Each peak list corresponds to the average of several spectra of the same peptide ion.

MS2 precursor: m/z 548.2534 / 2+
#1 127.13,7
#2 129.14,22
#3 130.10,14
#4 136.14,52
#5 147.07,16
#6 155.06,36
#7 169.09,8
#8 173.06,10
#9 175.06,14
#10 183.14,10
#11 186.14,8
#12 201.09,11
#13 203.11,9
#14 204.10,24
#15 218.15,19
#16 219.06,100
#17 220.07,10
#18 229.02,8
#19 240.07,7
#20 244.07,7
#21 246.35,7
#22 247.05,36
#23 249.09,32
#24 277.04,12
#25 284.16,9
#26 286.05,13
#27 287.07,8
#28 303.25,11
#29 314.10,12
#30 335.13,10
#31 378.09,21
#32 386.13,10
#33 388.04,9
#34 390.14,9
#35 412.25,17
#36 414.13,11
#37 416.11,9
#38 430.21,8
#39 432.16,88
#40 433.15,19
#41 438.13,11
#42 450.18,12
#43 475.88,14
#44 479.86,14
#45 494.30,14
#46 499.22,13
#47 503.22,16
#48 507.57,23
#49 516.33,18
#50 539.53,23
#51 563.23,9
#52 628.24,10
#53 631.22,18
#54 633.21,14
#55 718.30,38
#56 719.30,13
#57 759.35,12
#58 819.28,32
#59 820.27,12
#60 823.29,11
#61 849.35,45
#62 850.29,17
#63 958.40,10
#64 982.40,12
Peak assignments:
ion	m/z
y1-H2O	129.14
y1	147.07
y2-H2O	186.14
y2	204.10
a2	219.06
b2-H2O	229.02
b2	247.05
y3	335.13
b3	378.09
y4-H2O	414.13
y4	432.16
y4 M+1	433.15
y5	503.22
y7	631.22
y8	718.30
y8 M+1	719.30
y9	849.35
y9 M+1	850.29
Proposed peptide: M[Oxidation]VMSGAAPMGK
Match confidence: 0.98
Next best: none in contention
Elemental formula: C44H78N12O14S3; Calculated mass: 1094.4923 Da; Cleavages seen: 8 of 10; Order not fixed by the main ion series: M1-V2, G5-A6

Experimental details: Sample from Zea mays. For these spectra the fragmentation method was HCD. The fragment scans are low resolution (about ±0.5 m/z).